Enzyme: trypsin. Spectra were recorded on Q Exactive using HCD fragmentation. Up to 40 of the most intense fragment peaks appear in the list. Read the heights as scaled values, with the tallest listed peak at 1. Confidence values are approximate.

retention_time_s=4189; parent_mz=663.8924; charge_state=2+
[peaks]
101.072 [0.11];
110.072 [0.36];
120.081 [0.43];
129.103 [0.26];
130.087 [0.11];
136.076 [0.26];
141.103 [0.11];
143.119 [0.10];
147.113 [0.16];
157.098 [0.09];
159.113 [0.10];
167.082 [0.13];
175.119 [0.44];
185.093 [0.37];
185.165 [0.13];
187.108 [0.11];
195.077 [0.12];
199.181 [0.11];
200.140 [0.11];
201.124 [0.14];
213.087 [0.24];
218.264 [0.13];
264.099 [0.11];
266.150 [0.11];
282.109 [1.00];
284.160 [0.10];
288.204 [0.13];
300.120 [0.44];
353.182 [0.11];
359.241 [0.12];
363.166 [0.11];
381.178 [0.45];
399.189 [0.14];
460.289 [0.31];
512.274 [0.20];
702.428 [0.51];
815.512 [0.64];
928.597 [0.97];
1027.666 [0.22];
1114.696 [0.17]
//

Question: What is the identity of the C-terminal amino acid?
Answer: Arginine, written R.

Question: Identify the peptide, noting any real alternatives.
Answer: DPSVLIK[GG]TAIR
Assignment confidence: almost certain
Alternative assignments: nothing close

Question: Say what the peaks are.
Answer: y1 175.119; y2 288.204; y3 359.241; y4 460.289; y5 702.428; y6 815.512; y7 928.597; y8 1027.666; y9 1114.696; b2 213.087; b3 300.120; b4 399.189; b5 512.274; b2-H2O 195.077; b3-H2O 282.109; b4-H2O 381.178; a2 185.093; SV-CO internal 159.113; SV internal 187.108; PSV-H2O internal 266.150; PSV internal 284.160

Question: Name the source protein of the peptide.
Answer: Cell division cycle and apoptosis regulator protein 1 (CCAR1, Q8IX12), residues 516 to 526.

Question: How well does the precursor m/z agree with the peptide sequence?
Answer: We calculate m/z 663.8906, so the error is +2.7 ppm.

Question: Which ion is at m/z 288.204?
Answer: The ion at m/z 288.204 is y2, corresponding to the last 2 residues (IR), charge 1+.

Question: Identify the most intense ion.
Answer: The m/z 282.109 peak is b3-H2O, meaning the first 3 residues (DPS), charge 1+ after loss of water.